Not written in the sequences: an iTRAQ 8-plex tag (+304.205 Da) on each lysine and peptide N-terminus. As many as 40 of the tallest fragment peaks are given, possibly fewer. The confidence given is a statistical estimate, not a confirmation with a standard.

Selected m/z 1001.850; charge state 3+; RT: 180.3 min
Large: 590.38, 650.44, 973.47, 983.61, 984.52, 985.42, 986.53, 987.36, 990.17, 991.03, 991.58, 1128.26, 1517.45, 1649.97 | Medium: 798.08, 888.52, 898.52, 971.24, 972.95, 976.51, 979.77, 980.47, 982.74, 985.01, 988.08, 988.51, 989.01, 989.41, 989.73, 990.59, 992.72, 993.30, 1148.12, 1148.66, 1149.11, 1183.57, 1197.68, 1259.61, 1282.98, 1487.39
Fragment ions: 590.38 (b3 +SVV); 650.44 (b12(2+)); 1148.12 (b20(2+)); 1183.57 (b21(2+) +A); 798.08 (b15-H2O(2+)); 888.52 (y16(2+) or b16(2+))
Suggested sequence: SVVPGGGAVEAALSIYLENYATSMGSR - 0.60
Neutral mass: 3002.528 Da

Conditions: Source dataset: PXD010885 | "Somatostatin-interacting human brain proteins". Sample species: Homo sapiens. Conditions of this sample: material: brain frontal lobe extract; clinical group: non-dementia postmortem; extract: streptavidin affinity capture eluate with biotinylated somatostatin peptide baits; mixed baits: SST28, SST14, SST14Δ7–10 control. Proteolysis was carried out with trypsin. Peptides were fragmented with CID and the spectra were recorded on Orbitrap Fusion ETD. Fragment masses are of low resolution, good to about 0.5 m/z.